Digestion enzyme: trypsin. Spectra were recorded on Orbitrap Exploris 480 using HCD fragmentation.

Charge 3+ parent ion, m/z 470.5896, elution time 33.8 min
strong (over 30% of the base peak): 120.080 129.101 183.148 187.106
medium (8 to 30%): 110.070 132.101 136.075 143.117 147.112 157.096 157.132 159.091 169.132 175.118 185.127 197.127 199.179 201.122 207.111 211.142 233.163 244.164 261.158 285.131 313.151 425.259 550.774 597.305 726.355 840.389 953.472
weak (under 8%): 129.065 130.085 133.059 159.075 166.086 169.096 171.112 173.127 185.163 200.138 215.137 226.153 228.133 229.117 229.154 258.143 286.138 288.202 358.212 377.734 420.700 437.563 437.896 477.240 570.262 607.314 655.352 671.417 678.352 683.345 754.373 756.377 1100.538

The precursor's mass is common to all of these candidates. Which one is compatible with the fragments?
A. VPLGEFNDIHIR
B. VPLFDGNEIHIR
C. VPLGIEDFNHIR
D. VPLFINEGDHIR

D (VPLFINEGDHIR). Matches (b and y ions) = 7 for A, 9 for B, 7 for C and 13 for D.

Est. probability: 99%
Peak annotations: 120.080 = imm(F), 840.389 = y7, 110.070 = imm(H), 175.118 = y1, 953.472 = y8, 169.132 = a2, 597.305 = y5, 197.127 = b2, 726.355 = y6, 425.259 = y3, 550.774 = y9^2+, 358.212 = internal PLF, 1100.538 = y9, 607.314 = y10^2+, 437.896 = y11^3+ 13C, 477.240 = y8^2+, 420.700 = y7^2+, 288.202 = y2, 437.563 = y11^3+